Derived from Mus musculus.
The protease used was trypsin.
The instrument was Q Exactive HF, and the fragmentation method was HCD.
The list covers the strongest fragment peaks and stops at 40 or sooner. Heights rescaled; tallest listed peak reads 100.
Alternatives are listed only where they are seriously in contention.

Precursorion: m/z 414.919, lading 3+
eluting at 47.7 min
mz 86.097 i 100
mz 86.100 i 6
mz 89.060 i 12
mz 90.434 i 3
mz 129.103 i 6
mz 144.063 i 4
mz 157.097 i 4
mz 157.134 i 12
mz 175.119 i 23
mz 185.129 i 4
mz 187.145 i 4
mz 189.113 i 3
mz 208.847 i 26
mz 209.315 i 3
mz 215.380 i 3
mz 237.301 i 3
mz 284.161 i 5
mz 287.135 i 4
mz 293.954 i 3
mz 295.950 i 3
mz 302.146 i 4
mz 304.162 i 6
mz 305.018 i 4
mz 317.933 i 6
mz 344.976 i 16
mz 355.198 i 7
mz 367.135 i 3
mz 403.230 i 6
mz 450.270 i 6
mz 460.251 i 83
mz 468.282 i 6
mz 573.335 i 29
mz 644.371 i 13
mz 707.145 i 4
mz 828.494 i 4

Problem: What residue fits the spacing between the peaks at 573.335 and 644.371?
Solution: The step is 71.036; alanine (A) has residue mass 71.037 and matches it.

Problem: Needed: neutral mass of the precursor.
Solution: 1241.735 Da = 3 × (m/z − 1.00728).

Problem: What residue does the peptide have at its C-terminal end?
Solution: Arginine, i.e. R.

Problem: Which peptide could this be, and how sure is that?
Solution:
- LSTIALALGVER: 99%

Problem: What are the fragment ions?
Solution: imm. L/I (86.097) | GV-CO internal (129.103) | GV internal (157.097) | IA-CO internal (157.134) | y1 (175.119) | IA internal (185.129) | b3-H2O (284.161) | y2-NH3 (287.135) | y2 (304.162) | y3 (403.230) | y4 (460.251) | b5-H2O (468.282) | y5 (573.335) | y6 (644.371) | y8 (828.494)

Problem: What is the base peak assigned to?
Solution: The peak at m/z 86.097 belongs to imm. L/I, i.e. the immonium ion of leucine or isoleucine.